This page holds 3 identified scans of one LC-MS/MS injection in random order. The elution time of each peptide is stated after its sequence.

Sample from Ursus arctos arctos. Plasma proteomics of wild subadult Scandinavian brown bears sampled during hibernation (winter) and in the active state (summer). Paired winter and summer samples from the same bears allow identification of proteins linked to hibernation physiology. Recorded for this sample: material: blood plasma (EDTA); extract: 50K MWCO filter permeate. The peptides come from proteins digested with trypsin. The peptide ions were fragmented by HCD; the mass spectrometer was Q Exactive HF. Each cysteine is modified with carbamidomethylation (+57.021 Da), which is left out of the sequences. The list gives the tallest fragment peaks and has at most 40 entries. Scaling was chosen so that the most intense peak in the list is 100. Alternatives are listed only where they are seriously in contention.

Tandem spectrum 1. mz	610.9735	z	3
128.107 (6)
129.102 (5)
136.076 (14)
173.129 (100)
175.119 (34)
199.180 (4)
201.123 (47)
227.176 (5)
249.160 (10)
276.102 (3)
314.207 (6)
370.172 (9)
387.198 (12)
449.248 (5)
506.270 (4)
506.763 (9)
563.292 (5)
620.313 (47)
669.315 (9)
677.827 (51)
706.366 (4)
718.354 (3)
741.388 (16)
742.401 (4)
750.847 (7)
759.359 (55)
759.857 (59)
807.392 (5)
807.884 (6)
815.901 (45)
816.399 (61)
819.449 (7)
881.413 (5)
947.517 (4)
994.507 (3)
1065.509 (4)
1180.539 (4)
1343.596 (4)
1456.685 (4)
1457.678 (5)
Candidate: TVIYN[Deamidated]NNNRPSGIPDR
Assignment confidence: very strong, 98%
Competing matches: none
Ion assignments: 136.076 [imm(Y)], 173.129 [a(2)], 175.119 [y(1)], 201.123 [b(2)], 314.207 [b(3)], 370.172 [y(3)-NH3], 387.198 [y(3)], 449.248 [y(8)^2], 506.270 [y(9)^2], 563.292 [y(10)^2], 620.313 [y(11)^2], 669.315 [y(12)-NH3^2], 677.827 [y(12)^2], 741.388 [y(7)], 750.847 [y(13)-NH3^2], 759.359 [y(13)^2], 759.857 [y(13)^2 13C], 807.392 [y(14)-NH3^2], 815.901 [y(14)^2], 816.399 [y(14)^2 13C], 994.507 [y(9)-NH3]
Eluted at 22.2 min

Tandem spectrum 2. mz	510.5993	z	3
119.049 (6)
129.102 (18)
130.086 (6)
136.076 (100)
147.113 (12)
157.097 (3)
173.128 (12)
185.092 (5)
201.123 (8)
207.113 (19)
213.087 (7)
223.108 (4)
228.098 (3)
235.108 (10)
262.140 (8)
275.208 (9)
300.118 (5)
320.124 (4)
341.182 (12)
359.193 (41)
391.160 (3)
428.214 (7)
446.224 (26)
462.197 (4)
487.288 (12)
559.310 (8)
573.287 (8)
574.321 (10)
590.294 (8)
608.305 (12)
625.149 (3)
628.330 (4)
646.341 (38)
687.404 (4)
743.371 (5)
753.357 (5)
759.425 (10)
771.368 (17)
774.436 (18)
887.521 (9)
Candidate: KYAASSYLSLSPDK
Assignment confidence: very strong, 99%
Competing matches: none
Ion assignments: 129.102 [y(1)-H2O], 130.086 [y(1)-NH3], 136.076 [imm(Y)], 147.113 [y(1)], 157.097 [internal-SP-CO], 173.128 [internal-LS-CO], 185.092 [internal-SP], 201.123 [internal-LS], 207.113 [internal-YA-CO], 213.087 [internal-PD], 235.108 [internal-YA], 262.140 [y(2)], 300.118 [internal-SPD], 341.182 [y(3)-H2O], 359.193 [y(3)], 428.214 [y(4)-H2O], 446.224 [y(4)], 559.310 [y(5)], 590.294 [b(6)-H2O], 608.305 [b(6)], 628.330 [y(6)-H2O], 646.341 [y(6)], 743.371 [a(7)], 753.357 [b(7)-H2O], 759.425 [y(7)], 771.368 [b(7)]
Eluted at 25.4 min

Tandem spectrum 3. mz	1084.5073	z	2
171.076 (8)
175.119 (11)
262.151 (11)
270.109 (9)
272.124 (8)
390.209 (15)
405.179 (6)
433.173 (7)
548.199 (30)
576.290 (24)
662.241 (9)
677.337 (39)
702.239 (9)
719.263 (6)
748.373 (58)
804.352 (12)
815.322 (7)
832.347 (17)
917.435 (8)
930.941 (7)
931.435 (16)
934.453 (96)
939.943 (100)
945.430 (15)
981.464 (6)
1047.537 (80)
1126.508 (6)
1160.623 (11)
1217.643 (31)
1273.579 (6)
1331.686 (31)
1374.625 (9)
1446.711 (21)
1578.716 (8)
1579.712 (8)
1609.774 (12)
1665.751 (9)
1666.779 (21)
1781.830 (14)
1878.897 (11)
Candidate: TSTPN[Deamidated]GYDNGIIWATWQSR
Assignment confidence: very strong, 99%
Competing matches: none
Ion assignments: 171.076 [b(2)-H2O], 175.119 [y(1)], 262.151 [y(2)], 270.109 [internal-PN[Deamidated]G], 272.124 [b(3)-H2O], 390.209 [y(3)], 433.173 [internal-PN[Deamidated]GY], 548.199 [internal-PN[Deamidated]GYD], 576.290 [y(4)], 662.241 [internal-PN[Deamidated]GYDN], 677.337 [y(5)], 748.373 [y(6)], 917.435 [y(7)-NH3], 930.941 [y(16)-H2O^2], 931.435 [y(16)-NH3^2], 934.453 [y(7)], 939.943 [y(16)^2], 981.464 [y(17)-H2O^2], 1047.537 [y(8)], 1160.623 [y(9)], 1217.643 [y(10)], 1331.686 [y(11)], 1446.711 [y(12)], 1609.774 [y(13)], 1781.830 [y(15)]
Eluted at 37.2 min